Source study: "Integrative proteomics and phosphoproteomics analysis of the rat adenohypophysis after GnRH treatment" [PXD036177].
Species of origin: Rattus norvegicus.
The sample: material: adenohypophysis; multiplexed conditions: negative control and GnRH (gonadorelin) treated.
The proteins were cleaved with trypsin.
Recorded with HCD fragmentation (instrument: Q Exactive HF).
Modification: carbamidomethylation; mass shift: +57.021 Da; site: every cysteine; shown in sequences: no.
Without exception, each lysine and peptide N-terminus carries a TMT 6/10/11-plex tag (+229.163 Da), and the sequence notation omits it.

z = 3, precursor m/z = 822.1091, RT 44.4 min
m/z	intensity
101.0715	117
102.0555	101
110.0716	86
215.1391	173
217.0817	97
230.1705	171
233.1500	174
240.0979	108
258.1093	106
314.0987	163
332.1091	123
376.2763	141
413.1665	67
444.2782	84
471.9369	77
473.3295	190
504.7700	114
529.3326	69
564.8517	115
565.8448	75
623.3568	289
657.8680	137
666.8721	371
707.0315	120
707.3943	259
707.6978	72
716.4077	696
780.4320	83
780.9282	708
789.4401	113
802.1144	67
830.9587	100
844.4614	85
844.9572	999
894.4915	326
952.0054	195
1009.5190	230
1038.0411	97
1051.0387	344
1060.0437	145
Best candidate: KLACQADSVEQVDDTILT
Certainty: 99%
Alternatives: -
Modified residues: only the fixed ones; Elemental formula: C99[13C]8H180N24[15N]2O37S; Measured neutral mass: 2463.305 Da
Fragment annotation: 101.07 -> Q immonium | 102.06 -> y1-H2O | 215.14 -> y2-H2O | 217.08 -> DT internal | 230.17 -> whole tag | 233.15 -> y2 | 240.10 -> EQ-H2O internal | 258.11 -> EQ internal | 314.10 -> DDT-H2O internal | 332.11 -> DDT internal | 565.84 -> b6^2 | 623.36 -> b7^2 | 657.87 -> b8-H2O^2 | 666.87 -> b8^2 | 707.39 -> b9-H2O^2 | 716.41 -> b9^2 | 780.93 -> b10^2 | 844.96 -> b11^2 | 894.49 -> b12^2 | 952.01 -> b13^2 | 1009.52 -> b14^2 | 1051.04 -> b15-H2O^2 | 1060.04 -> b15^2